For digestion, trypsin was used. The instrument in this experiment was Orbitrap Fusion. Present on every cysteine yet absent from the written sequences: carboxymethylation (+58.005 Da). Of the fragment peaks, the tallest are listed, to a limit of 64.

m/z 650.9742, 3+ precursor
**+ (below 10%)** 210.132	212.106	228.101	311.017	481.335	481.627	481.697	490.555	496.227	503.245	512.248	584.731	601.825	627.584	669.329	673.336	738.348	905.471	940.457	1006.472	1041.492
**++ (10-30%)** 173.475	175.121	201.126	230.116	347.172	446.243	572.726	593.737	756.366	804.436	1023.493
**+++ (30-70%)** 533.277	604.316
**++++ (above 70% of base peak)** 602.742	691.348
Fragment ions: y1 +R = 175.121 | y3 +GD = 347.172 | y4 +V = 446.243 | y5 +S = 533.277 | y6 +A = 604.316 | y7 +S = 691.348 | y8 +L = 804.436 | y7-H2O = 673.336 | internal LS = 201.126 | internal TQ-H2O = 212.106 | internal TQ = 230.116
Match: [+42.0106]-DIQM[+15.9949]TQSPSTLSASVGDR - strong, 90%
Mods: acetylation on the N-terminus and oxidation on M4 | Molecular formula: C78H131N23O33S | Calculated monoisotopic mass: 1949.9000 Da | Precursor neutral mass: 1949.901 Da